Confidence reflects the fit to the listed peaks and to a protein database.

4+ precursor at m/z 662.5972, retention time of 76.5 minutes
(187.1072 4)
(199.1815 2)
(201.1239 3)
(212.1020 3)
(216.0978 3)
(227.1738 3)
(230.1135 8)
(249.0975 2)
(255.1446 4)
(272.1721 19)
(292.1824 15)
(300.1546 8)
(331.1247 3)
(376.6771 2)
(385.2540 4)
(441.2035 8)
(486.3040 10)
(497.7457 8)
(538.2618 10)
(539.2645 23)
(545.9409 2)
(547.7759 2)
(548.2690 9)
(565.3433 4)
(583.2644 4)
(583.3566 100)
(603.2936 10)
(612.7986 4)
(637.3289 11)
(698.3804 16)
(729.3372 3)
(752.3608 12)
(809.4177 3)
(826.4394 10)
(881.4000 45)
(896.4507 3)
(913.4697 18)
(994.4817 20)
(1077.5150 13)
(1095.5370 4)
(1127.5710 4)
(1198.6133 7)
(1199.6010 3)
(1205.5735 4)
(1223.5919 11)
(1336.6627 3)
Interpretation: [Carbamidomethyl]-ITHEVDELTQIIADVSQDPTLPR
Confidence: 55%
Other possibilities: ITH[Carbamidomethyl]EVDELTQIIADVSQDPTLPR (prob. 15%)
What each peak is (first sequence):
(187.1072 4) <internal VS>
(199.1815 2) <internal II-CO>
(201.1239 3) <?>
(212.1020 3) <internal TQ-H2O>
(216.0978 3) <internal SQ>
(227.1738 3) <internal II>
(230.1135 8) <internal TQ>
(249.0975 2) <?>
(255.1446 4) <y2-NH3>
(272.1721 19) <y2>
(292.1824 15) <y5(2+)>
(300.1546 8) <internal IAD>
(331.1247 3) <internal SQD>
(376.6771 2) <b6(2+)>
(385.2540 4) <y3>
(441.2035 8) <b7(2+)>
(486.3040 10) <y4>
(497.7457 8) <b8(2+)>
(538.2618 10) <b4>
(539.2645 23) <b9-H2O(2+)>
(545.9409 2) <?>
(547.7759 2) <?>
(548.2690 9) <b9(2+)>
(565.3433 4) <y5-H2O>
(583.2644 4) <?>
(583.3566 100) <y5>
(603.2936 10) <b10-H2O(2+)>
(612.7986 4) <?>
(637.3289 11) <b5>
(698.3804 16) <y6>
(729.3372 3) <?>
(752.3608 12) <b6>
(809.4177 3) <y7-NH3>
(826.4394 10) <y7>
(881.4000 45) <b7>
(896.4507 3) <y8-NH3>
(913.4697 18) <y8>
(994.4817 20) <b8>
(1077.5150 13) <b9-H2O>
(1095.5370 4) <b9>
(1127.5710 4) <y10>
(1198.6133 7) <y11>
(1199.6010 3) <?>
(1205.5735 4) <b10-H2O>
(1223.5919 11) <b10>
(1336.6627 3) <b11>

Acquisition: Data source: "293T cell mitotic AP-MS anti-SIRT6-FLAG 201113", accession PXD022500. The origin of the sample is Homo sapiens. Sample conditions: strain: HEK293T; material: cells; treatment: paclitaxel (mitotic arrest); time: mitosis; medium: DMEM with 10% fetal bovine serum; extract: anti-FLAG immunoprecipitation, in-gel digest. The proteins had been digested by trypsin. Which instrument and fragmentation? Q Exactive HF and HCD.